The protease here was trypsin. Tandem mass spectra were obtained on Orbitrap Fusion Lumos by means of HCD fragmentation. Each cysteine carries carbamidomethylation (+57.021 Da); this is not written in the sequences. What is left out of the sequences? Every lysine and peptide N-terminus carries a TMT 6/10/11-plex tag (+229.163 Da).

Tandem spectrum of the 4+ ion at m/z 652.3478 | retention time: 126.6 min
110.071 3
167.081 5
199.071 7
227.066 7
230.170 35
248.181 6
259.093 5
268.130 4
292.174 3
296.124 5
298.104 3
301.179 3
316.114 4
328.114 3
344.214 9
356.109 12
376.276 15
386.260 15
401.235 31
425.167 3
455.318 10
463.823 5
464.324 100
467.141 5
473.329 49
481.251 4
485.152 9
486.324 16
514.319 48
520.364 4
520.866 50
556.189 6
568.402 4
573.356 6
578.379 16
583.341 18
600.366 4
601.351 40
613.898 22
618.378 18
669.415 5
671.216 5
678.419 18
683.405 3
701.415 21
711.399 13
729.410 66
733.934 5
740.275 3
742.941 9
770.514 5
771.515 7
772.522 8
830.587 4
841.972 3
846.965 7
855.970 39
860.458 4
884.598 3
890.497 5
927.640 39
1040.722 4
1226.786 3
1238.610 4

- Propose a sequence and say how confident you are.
  NGLSQPS[Phospho]EEEADIPKPK
Chance of being right: 0.99
Runners-up: none found

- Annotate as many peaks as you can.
  230.170 tag ion, 259.093 internal EE, 298.104 internal EAD-H2O, 316.114 internal EAD, 344.214 b1, 376.276 y1, 401.235 b2, 455.318 y2-H2O, 464.324 y4++, 473.329 y2, 486.324 a3, 514.319 b3, 520.866 y5++, 568.402 internal IPK, 573.356 a4, 578.379 y6++, 583.341 b4-H2O, 601.351 b4, 613.898 y7++, 669.415 y8-H2O++, 678.419 y8++, 701.415 a5, 711.399 b5-H2O, 729.410 b5, 733.934 y9-H2O++, 742.941 y9++, 830.587 y3, 841.972 y11-H3PO4++, 890.497 y12-H3PO4++, 927.640 y4, 1040.722 y5, 1226.786 y7

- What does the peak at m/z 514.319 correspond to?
  Ion: b3. m/z: 514.319. Corresponds to the first 3 residues (NGL), charge 1+.

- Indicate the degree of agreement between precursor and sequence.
  The theoretical m/z is 652.3475, which gives an error of +0.5 ppm.